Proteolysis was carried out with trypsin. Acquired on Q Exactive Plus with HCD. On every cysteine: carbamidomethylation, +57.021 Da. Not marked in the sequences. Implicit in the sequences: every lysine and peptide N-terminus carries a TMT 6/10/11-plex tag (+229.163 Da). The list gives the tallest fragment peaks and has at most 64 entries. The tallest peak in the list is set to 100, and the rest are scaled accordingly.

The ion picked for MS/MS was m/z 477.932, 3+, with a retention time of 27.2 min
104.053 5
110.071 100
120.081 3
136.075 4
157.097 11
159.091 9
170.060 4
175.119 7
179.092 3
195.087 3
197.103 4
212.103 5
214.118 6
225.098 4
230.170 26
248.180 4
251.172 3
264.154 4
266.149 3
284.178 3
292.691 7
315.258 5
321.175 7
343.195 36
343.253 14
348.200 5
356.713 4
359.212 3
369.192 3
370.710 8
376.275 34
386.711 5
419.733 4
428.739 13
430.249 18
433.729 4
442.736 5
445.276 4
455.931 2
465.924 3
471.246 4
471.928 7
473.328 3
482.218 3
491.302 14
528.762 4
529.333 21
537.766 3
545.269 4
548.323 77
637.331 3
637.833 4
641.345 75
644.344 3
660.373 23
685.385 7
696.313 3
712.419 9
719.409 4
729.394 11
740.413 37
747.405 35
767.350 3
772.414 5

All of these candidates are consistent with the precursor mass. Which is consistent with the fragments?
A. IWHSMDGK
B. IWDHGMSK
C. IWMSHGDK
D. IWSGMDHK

The peptide is IWMSHGDK (C). Matching b and y ions: 7 for A, 5 for B, 15 for C and 5 for D.

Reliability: secure, 99%
Assigned peaks: 104.053: imm M, 110.071: imm H, 159.091: imm W, 195.087: int. HG, 197.103: int. SH-CO, 225.098: int. SH, 230.170: whole tag, 266.149: y3-NH3 2+, 315.258: a1, 343.195: y4 2+, 343.253: b1, 376.275: y1, 386.711: y5 2+, 433.729: b5-H2O 2+, 442.736: b5 2+, 471.246: b6 2+, 471.928: p-H2O 3+, 491.302: y2, 528.762: b7 2+, 529.333: b2, 545.269: y7 2+, 548.323: y3, 660.373: b3, 685.385: y4, 719.409: a4, 729.394: b4-H2O, 747.405: b4, 772.414: y5